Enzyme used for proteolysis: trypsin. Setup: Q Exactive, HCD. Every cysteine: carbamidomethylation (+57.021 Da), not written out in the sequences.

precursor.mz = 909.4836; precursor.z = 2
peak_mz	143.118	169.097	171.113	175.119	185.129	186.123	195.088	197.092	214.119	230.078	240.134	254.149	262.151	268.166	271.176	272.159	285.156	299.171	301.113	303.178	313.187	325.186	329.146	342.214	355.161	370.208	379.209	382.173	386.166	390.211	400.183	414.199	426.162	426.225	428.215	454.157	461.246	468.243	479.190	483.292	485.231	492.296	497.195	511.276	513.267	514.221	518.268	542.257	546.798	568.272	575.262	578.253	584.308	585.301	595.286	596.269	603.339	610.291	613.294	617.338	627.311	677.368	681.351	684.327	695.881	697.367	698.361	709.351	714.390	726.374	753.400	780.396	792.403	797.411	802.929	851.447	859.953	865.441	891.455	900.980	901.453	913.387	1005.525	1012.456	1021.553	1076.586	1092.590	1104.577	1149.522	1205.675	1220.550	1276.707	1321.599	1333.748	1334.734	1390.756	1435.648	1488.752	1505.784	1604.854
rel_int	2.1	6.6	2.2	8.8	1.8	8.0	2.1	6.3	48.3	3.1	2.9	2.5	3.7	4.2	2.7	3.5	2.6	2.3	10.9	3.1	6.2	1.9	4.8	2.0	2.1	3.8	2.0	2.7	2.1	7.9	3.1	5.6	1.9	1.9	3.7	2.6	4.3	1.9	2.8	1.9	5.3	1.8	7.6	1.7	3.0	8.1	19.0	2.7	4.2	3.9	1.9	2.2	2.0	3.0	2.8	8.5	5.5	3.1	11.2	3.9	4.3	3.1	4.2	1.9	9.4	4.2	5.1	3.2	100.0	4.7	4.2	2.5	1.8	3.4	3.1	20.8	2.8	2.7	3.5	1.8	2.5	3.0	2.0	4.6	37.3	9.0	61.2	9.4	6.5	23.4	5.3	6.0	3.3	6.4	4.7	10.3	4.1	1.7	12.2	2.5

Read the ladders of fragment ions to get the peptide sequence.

Precursor m/z 909.4836, charge 2+, neutral mass 1816.953 Da.

With water plus a proton (19.018) as the starting point, the y ladder from the C-terminus reads:
y1 175.119: +156.101 = R
y? 303.178: +128.059 = a gap consistent with Q, or A + G
y? 390.211: +87.033 = S
y? 461.246: +71.035 = A
y? 518.268: +57.022 = G
y? 617.338: +99.070 = V
y? 714.390: +97.052 = P
y? 851.447: +137.057 = H
y? 1021.553: +170.106 = a gap consistent with A + V, or G + L/I
y? 1092.590: +71.037 = A
y? 1205.675: +113.085 = L/I
y? 1276.707: +71.032 = A
y? 1390.756: +114.049 = a mass that would fit N, or G + G
y? 1505.784: +115.028 = a mass that would fit D
y? 1604.854: +99.070 = V
The last y ion falls 213.11 short of MH+, which corresponds to a gap consistent with G + R, or N + V

b series read N-terminus first; origin at a proton (1.007):
b2 214.119: +213.112 = a gap consistent with G + R, or N + V
b3 313.187: +99.068 = V
b4 428.215: +115.028 = a mass that would fit D
b5 485.231: +57.016 = G
b6 542.257: +57.026 = G
b7 613.294: +71.037 = A
b8 726.374: +113.080 = L/I
b9 797.411: +71.037 = A
b? 1104.577: +307.166 = a gap, not read here

That gives <213.112>V<115.028>GGALA<170.106>HPVGAS<128.059>R; these steps do not settle the rest. L is written for L/I.

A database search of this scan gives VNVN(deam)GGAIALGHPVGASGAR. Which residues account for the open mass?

Gap 213.112 -> VN (213.111)
Gap 115.028 -> N(deam) (115.027)
Gap 170.106 -> LG (170.106)
Gap 128.059 -> GA (128.059)
The whole peptide comes to 1816.954 Da, against 1816.953 measured.

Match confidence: 99%
Matched peaks: y1 (175.119); y3 (303.178); y4 (390.211); y5 (461.246); y6 (518.268); y7 (617.338); y8 (714.390); y9 (851.447); y11 (1021.553); y11++ (511.276); y12 (1092.590); y12++ (546.798); y13 (1205.675); y13++ (603.339); y14 (1276.707); y16 (1390.756); y16++ (695.881); y17 (1505.784); y17++ (753.400); y18 (1604.854); y18++ (802.929); y19++ (859.953); b2 (214.119); b3 (313.187); b4 (428.215); b5 (485.231); b6 (542.257); b7 (613.294); b8 (726.374); b9 (797.411); b12 (1104.577); y8-NH3 (697.367); y17-NH3 (1488.752); b2-NH3 (197.092); b7-H2O (595.286); b7-NH3 (596.269); b8-NH3 (709.351); b9-NH3 (780.396); a2 (186.123); a7 (585.301); a12 (1076.586); precursor-NH3++ (900.980); LG-CO internal (143.118); LG internal (171.113); AI internal (185.129); GH internal (195.088); N(deam)GG internal (230.078); PVG internal (254.149); GGAI internal (299.171); N(deam)GGA internal (301.113); PVGA internal (325.186); NVN(deam) internal (329.146); ALGH internal (379.209); NVN(deam)G internal (386.166)